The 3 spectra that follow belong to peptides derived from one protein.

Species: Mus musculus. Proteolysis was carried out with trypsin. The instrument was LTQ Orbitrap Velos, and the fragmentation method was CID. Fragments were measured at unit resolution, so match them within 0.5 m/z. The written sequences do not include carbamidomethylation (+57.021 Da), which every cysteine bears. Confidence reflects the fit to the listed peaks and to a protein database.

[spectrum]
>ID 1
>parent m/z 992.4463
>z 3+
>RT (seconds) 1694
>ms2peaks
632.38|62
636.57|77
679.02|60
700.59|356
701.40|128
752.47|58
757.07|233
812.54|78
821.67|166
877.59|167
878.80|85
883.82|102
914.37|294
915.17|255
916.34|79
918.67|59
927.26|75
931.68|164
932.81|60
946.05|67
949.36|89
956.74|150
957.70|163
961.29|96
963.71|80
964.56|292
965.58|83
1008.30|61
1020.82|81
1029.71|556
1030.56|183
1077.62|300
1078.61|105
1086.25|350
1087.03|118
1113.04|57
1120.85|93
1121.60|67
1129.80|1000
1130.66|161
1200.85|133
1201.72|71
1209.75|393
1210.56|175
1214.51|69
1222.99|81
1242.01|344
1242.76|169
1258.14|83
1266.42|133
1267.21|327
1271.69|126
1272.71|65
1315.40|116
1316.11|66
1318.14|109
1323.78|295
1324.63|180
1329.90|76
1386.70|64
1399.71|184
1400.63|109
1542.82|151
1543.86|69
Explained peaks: y5 at 632.38, y8 +SSA at 877.59, y9 +S at 964.56, y10 +L at 1077.62, y11 +H at 1214.51, y12 +G at 1271.69, y12++ at 636.57, y14 +GA at 1399.71, y14++ at 700.59, y15++ +I at 757.07, y16++ +E at 821.67, y17++ +W at 914.37, y19++ +DD at 1029.71, y20++ +L at 1086.25, y21++ +S at 1129.80, y22++ +C at 1209.75, y24++ +NN at 1323.78, b8 at 918.67, y16-H2O++ at 812.54, y22-H2O++ at 1200.85, y9 13C at 965.58, y10 13C at 1078.61, y12 13C at 1272.71, y14 13C at 1400.63
Possible identities: {"LSENNCSLDDWEIGAGHLSSSAFNSEK(+8)": "secure"}

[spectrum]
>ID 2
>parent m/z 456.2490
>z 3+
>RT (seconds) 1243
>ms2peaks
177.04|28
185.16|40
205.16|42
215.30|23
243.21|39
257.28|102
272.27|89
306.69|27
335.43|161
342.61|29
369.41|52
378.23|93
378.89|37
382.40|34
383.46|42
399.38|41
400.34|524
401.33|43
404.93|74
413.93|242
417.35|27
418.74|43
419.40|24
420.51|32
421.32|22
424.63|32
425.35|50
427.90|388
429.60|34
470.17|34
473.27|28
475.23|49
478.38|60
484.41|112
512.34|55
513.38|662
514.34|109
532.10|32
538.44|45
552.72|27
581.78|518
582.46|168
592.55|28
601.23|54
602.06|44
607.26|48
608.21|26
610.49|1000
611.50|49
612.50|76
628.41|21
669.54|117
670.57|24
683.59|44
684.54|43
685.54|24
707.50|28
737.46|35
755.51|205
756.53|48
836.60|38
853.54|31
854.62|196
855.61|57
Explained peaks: y1 +R(+10) at 185.16, y2 +S at 272.27, y3 +Q at 400.34, y4 +I at 513.38, y4++ at 257.28, y5 +V at 612.50, y6 +A at 683.59, y10++ at 581.78, y11++ +G at 610.49, b2 +FG at 205.16, b7 at 755.51, b7++ at 378.23, b8 +V at 854.62, b8++ at 427.90, b9++ +I at 484.41, b7-H2O at 737.46, y3 13C at 401.33, y4 13C at 514.34, b7 13C at 756.53, b8 13C at 855.61
Possible identities: {"FGSR(+10)PEAVIQSR(+10)": "secure"}

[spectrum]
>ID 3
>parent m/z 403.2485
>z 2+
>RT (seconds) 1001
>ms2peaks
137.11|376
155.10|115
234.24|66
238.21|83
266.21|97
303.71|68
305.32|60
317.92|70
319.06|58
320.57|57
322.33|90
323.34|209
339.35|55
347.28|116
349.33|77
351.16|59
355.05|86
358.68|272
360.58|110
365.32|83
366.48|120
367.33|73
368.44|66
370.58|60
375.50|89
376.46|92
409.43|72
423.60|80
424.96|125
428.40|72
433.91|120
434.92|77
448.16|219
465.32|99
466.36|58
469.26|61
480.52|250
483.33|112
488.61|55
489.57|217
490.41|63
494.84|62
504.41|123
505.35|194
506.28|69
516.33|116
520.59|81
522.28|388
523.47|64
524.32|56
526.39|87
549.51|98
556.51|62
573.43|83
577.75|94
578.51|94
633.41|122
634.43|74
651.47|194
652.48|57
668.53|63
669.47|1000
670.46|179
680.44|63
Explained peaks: y1 +K(+8) at 155.10, y3 +PA at 323.34, y5 +QA at 522.28, y6 +F at 669.47, b4 at 483.33, b6 +PA at 651.47, y1-H2O at 137.11, y3-H2O at 305.32, y5-NH3 at 505.35, b2-H2O at 266.21, b4-H2O at 465.32, b6-H2O at 633.41, y5-NH3 13C at 506.28, y5 13C at 523.47, y6 13C at 670.46
Possible identities: {"K(+8)FQAPAK(+8)": "secure"}

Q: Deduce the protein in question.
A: LIM domain and actin-binding protein 1 (Lima1, Q9ERG0).

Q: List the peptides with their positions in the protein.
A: FGSRPEAVIQSR (130-141), LSENNCSLDDWEIGAGHLSSSAFNSEK (224-250), KFQAPAK (379-385).

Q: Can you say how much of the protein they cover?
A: Residue count: 46 covered of 753 total (6%).